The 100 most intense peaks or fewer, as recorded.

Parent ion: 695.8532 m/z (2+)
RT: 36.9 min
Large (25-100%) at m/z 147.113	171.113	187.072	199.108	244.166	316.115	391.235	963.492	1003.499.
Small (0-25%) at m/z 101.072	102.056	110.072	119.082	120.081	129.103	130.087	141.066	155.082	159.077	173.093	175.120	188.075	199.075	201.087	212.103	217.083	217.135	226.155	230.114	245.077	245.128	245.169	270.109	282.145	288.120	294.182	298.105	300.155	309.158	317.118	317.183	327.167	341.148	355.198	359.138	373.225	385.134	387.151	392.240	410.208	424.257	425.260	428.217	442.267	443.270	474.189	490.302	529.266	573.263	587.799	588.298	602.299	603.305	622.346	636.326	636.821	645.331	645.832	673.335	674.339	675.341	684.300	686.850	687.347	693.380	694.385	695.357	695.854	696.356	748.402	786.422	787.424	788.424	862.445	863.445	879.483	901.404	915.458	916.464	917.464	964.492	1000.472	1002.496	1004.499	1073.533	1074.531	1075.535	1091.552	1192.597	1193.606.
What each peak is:
147.113  y(1)
294.182  y(2)
391.235  y(3)
490.302  y(4)
748.402  y(7)
862.445  y(8)
963.492  y(9)
1091.552  y(10)
1192.597  y(11)
645.331  y(12) 2+
199.108  b(2)
300.155  b(3)
428.217  b(4)
529.266  b(5)
901.404  b(9)
1000.472  b(10)
129.103  y(1)-H2O
130.087  y(1)-NH3
373.225  y(3)-H2O
1073.533  y(10)-H2O
1074.531  y(10)-NH3
587.799  y(11)-H2O 2+
636.326  y(12)-H2O 2+
636.821  y(12)-NH3 2+
282.145  b(3)-H2O
410.208  b(4)-H2O
171.113  a(2)
686.850  parent-H2O 2+
695.854  parent 2+
212.103  internal TQ-H2O
217.135  internal PF-CO
230.114  internal TQ
245.128  internal PF
309.158  internal PTQ-H2O
327.167  internal PTQ
101.072  imm Q
120.081  imm F
392.240  y(3) iso1
588.298  y(11)-H2O 2+ iso1
645.832  y(12) 2+ iso1
687.347  parent-H2O 2+ iso1
696.356  parent 2+ iso1
863.445  y(8) iso1
964.492  y(9) iso1
1075.535  y(10)-NH3 iso1
1193.606  y(11) iso1
Possible identities: {"TPTQTNGSNVPFK": "confident"}
Monoisotopic mass: 1389.6888 Da; Mass error: +2.2 ppm; Explained intensity: 50%; Species: Homo sapiens; Neutral mass: 1389.692 Da; Residues the ladder does not order: G7-N9

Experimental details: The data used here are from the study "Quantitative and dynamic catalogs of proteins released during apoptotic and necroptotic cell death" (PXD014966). Organism: Homo sapiens. Conditions of this sample: time: 7 h; method: label-free. The proteins underwent trypsin digestion. Fragmentation = HCD.